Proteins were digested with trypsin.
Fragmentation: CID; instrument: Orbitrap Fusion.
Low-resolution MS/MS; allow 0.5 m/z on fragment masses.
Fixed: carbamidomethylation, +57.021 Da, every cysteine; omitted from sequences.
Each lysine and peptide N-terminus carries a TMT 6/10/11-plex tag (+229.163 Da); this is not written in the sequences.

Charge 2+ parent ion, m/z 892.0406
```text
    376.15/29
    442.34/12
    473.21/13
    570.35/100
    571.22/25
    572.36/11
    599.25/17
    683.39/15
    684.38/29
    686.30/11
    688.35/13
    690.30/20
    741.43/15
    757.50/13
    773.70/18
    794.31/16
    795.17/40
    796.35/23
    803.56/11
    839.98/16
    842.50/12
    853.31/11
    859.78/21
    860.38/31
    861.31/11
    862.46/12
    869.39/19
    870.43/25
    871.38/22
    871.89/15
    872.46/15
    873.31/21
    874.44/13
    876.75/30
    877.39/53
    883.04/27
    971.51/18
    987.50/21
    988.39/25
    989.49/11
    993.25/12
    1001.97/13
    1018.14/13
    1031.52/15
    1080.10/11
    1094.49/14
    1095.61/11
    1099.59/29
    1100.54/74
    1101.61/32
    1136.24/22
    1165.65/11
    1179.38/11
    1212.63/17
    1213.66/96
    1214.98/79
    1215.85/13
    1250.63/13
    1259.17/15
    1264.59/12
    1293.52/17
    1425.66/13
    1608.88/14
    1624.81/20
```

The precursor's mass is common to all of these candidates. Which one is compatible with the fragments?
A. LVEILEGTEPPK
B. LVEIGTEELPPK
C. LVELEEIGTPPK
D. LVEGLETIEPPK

Result: B, LVEIGTEELPPK. b and y ions matched to peaks: 9 for A, 13 for B, 9 for C and 10 for D.

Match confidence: 99%
Peak assignments: y3 at 570.35, b9 at 1213.66, b8 at 1100.54, b8 iso1 at 1101.61, y1 at 376.15, b4 at 684.38, y8 at 1099.59, precursor-H2O^2 at 883.04, b7 at 971.51, y9 at 1212.63, y4 at 683.39, b5 at 741.43, y2 at 473.21, b6 at 842.50, b2 at 442.34